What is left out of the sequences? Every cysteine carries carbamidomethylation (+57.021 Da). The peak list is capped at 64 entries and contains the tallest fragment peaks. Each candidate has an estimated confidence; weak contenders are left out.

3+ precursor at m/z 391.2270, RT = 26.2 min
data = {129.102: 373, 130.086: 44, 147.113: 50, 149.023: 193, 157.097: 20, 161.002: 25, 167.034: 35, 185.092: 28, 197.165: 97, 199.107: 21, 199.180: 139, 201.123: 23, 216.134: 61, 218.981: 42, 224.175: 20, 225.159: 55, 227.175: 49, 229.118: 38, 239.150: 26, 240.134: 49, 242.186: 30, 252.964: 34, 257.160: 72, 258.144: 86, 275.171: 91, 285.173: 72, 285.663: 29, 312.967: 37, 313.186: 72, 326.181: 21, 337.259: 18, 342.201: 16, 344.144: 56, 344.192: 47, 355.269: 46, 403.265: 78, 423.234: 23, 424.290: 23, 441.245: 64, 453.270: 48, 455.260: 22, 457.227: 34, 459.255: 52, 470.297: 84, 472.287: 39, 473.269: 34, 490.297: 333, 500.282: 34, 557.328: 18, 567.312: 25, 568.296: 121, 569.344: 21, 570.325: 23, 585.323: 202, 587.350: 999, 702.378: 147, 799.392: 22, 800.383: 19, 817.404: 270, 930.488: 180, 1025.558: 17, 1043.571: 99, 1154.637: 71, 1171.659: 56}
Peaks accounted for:
* 147.113 = y1
* 275.171 = y2
* 403.265 = y3
* 490.297 = y4
* 587.350 = y5
* 702.378 = y6
* 817.404 = y7
* 930.488 = y8
* 1043.571 = y9
* 242.186 = b2
* 355.269 = b3
* 470.297 = b4
* 585.323 = b5
* 1025.558 = b9
* 129.102 = y1-H2O
* 130.086 = y1-NH3
* 257.160 = y2-H2O
* 258.144 = y2-NH3
* 472.287 = y4-H2O
* 473.269 = y4-NH3
* 569.344 = y5-H2O
* 570.325 = y5-NH3
* 285.173 = y5-H2O^2
* 285.663 = y5-NH3^2
* 799.392 = y7-H2O
* 800.383 = y7-NH3
* 224.175 = b2-H2O
* 225.159 = b2-NH3
* 337.259 = b3-H2O
* 453.270 = b4-NH3
* 567.312 = b5-H2O
* 568.296 = b5-NH3
* 557.328 = a5
* 1171.659 = prec
* 157.097 = internal PS-CO
* 185.092 = internal PS
* 199.180 = internal LL-CO
* 201.123 = internal LD-CO
* 216.134 = internal SK
* 227.175 = internal LL
* 229.118 = internal LD
* 313.186 = internal PSK
* 326.181 = internal SKQ-H2O
* 342.201 = internal LLD
* 344.144 = internal LDD
* 344.192 = internal SKQ
* 441.245 = internal PSKQ
* 457.227 = internal LLDD
Possible peptides:
* KLLDDPSKQK: 0.99
Mods: none
Formula: C51H90N14O17
Theoretical neutral mass: 1170.6608 Da
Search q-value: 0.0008
Observed mass: 1170.659 Da
Residues the ladder does not order: none

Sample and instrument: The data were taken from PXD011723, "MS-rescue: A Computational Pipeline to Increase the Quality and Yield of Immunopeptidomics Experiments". Species sampled: Homo sapiens. Detergent lysis, W6/32 anti-HLA class I immunoprecipitation, acid elution, reversed-phase prefractionation pooled into two fractions (odd/even), nano-UPLC-MS/MS on Orbitrap Fusion Lumos, unspecific cleavage, label-free. Sample conditions: strain: Jurkat; material: cells; health: T-cell acute lymphoblastic leukemia; treatment: lysis with sodium deoxycholate; dose: 0.25% (w/v); extract: HLA class I immunoprecipitation (W6/32); fraction: pooled odd fractions. The samples were not digested with a protease. Mass spectrometer: Orbitrap Fusion Lumos.